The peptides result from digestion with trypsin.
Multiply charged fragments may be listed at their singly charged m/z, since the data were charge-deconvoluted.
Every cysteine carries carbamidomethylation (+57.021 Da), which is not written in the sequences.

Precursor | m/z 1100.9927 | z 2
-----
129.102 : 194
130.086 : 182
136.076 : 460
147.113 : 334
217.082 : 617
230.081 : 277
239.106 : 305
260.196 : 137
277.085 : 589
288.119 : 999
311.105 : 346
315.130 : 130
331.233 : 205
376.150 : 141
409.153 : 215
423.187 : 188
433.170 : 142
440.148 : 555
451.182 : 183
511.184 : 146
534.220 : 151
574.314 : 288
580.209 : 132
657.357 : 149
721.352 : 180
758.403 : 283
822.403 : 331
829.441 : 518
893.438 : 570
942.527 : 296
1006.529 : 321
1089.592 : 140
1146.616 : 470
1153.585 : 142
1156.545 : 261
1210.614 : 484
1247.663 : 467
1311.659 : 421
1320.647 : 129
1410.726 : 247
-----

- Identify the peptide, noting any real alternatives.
  SEAYM[Oxidation]EYTGFIATM[Oxidation]NEAIK, firm, 99%

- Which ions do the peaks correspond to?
  129.10 (y1-H2O), 130.09 (y1-NH3), 136.08 (immonium Y), 147.11 (y1), 217.08 (b2), 260.20 (y2), 277.09 (int M[Oxidation]E), 288.12 (b3), 311.11 (int YM[Oxidation]), 315.13 (int NEA), 331.23 (y3), 423.19 (a4), 433.17 (b4-H2O), 440.15 (int YM[Oxidation]E), 451.18 (b4), 511.18 (int EAYM[Oxidation]), 534.22 (b5-CH4SO), 574.31 (y5), 580.21 (b5-H2O), 657.36 (y6-CH4SO), 721.35 (y6), 758.40 (y7-CH4SO), 822.40 (y7), 829.44 (y8-CH4SO), 893.44 (y8), 942.53 (y9-CH4SO), 1006.53 (y9), 1089.59 (y10-CH4SO), 1146.62 (y11-CH4SO), 1153.59 (y10), 1210.61 (y11), 1247.66 (y12-CH4SO), 1311.66 (y12), 1410.73 (y13-CH4SO)

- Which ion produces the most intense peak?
  The ion observed at m/z 288.119 is b3. It represents the first 3 residues (SEA), charge 1+.

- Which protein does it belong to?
  Serine/threonine-protein phosphatase 2A activator (LOC118262483, A0A9R0EF00, Spodoptera frugiperda), residues 68 to 86.

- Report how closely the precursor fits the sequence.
  Calculated m/z: 1100.9925; error: +0.2 ppm.

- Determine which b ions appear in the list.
  b2, b3 and b4.